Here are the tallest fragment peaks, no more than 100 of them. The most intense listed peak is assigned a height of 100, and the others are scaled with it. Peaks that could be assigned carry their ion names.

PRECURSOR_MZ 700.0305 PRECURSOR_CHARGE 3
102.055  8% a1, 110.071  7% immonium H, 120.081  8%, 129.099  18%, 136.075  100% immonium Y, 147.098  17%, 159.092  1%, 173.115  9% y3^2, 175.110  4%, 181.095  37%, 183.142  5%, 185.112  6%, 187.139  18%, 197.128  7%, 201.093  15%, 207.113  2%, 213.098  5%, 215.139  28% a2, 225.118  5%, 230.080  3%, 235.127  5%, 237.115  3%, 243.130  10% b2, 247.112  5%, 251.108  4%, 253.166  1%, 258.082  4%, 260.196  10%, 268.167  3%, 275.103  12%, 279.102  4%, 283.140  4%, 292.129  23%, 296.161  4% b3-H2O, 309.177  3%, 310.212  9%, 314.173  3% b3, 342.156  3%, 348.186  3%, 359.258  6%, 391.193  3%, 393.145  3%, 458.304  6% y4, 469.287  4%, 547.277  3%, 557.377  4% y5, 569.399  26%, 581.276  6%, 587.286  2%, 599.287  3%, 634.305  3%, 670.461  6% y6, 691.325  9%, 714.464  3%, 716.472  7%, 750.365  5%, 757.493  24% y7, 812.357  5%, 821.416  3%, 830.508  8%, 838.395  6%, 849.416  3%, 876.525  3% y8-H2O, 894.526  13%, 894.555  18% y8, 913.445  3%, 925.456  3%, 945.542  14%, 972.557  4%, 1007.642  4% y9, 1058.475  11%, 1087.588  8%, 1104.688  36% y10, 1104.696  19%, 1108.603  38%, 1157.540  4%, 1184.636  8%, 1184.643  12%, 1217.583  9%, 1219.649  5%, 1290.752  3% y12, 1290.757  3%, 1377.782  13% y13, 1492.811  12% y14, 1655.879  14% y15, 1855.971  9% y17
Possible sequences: {"ELAEYDSGEPLHSLVILGR": 0.99}
Mods: none | Calculated mass: 2097.0742 Da | Precursor error: -2.2 ppm | Explained intensity: 38% | Cleavages seen: 14 of 18 | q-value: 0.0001 | Stretches of unproven order: E1-L2, G8-E9, L17-R19
Probably co-isolated: YQYDNFPLVLK (2+, m/z 700.37): 260.196: y2, 292.129: b2, 569.399: y5, 716.472: y6, 830.508: y7, 945.542: y8, 1108.603: y9

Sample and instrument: Enzymatic digestion was performed using trypsin.